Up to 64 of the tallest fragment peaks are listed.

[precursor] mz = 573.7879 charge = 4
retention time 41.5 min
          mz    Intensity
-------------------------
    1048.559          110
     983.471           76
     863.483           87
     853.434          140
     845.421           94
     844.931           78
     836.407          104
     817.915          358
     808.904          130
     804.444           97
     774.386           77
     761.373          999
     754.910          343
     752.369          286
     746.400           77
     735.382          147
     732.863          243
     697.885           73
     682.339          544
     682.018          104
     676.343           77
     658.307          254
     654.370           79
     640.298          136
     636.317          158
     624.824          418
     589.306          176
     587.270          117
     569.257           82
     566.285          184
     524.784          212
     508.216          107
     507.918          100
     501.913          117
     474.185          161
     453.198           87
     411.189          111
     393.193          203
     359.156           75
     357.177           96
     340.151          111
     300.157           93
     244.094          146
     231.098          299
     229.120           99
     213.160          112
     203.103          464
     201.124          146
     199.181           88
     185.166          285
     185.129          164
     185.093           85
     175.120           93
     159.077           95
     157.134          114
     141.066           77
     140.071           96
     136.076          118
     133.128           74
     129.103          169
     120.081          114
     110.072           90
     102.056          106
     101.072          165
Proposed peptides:
* TEQDLALGTDAEGQKVKDSMR [99%]
Modifications: none | Formula: C93H158N28O37S | Cleavages seen: 17 of 20 | Organism: Homo sapiens
Labelled peaks:
mz,ion
101.072,immonium Q
102.056,immonium E
141.066,int. GT-H2O
157.134,int. LA-CO
159.077,int. GT
175.120,y1
185.129,int. LA
201.124,int. DL-CO
203.103,a2
229.120,int. DL
231.098,b2
244.094,int. QD
300.157,int. DLA
357.177,int. QDL
359.156,b3
393.193,y3
474.185,b4
507.918,y14^3
508.216,y4
524.784,y9^2
569.257,b5-H2O
587.270,b5
589.306,y10^2
624.824,y11^2
636.317,y5
640.298,b6-H2O
658.307,b6
682.339,y12^2
732.863,y13^2
735.382,y6
752.369,y14-H2O^2
761.373,y14^2
808.904,y15-H2O^2
817.915,y15^2
853.434,y16^2
863.483,y7
1048.559,y9

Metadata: In terms of species, the sample is from Homo sapiens. Conditions of this sample: extract: whole proteome; method: triplex SILAC (light/medium/heavy), basic reversed-phase fractionation, Q Exactive; silac mix: light DMSO, medium lenalidomide 1 uM, heavy lenalidomide 10 uM; fraction: 14. Digestion protease: trypsin. Fragmentation | HCD.